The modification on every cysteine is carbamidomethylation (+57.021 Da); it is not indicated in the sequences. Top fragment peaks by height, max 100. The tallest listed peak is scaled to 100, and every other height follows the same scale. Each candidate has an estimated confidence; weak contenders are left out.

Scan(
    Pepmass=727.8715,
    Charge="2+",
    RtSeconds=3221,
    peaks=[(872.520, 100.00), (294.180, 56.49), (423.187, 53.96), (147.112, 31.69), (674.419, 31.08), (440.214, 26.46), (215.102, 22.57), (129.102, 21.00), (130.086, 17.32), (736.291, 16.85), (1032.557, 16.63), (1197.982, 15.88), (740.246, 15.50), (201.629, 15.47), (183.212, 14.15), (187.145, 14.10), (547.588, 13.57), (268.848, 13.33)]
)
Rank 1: (-17.03)-QPVDCPTGPLIFK (90%)
Modified residues: cyclisation to pyroglutamate on the N-terminus | Chemical formula: C67H103N15O19S | Mass error: +0.6 ppm | Explained intensity: 71% | Cleavages seen: 5 of 12 | Source protein: Enoyl-[acyl-carrier-protein] reductase, mitochondrial (W09H1.5, O45903) | Location: 261-273 | Observed mass: 1453.728 Da | Residues the ladder does not order: Q1-D4, P6-T7, G8-I11
Identified fragments: [(147.112, "y1"), (294.180, "y2"), (674.419, "y6"), (872.520, "y8"), (1032.557, "y9"), (423.187, "b4"), (129.102, "y1-18"), (130.086, "y1-17"), (215.102, "VD internal")]

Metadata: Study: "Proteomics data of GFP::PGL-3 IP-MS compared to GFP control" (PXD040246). The sample analysed here came from Caenorhabditis elegans. Sample details: material: embryos; treatment: heat stress (26 °C); extract: GFP-Trap immunoprecipitation. The enzyme used for digestion was trypsin. Fragmentation by HCD; spectra measured on Orbitrap Exploris 480.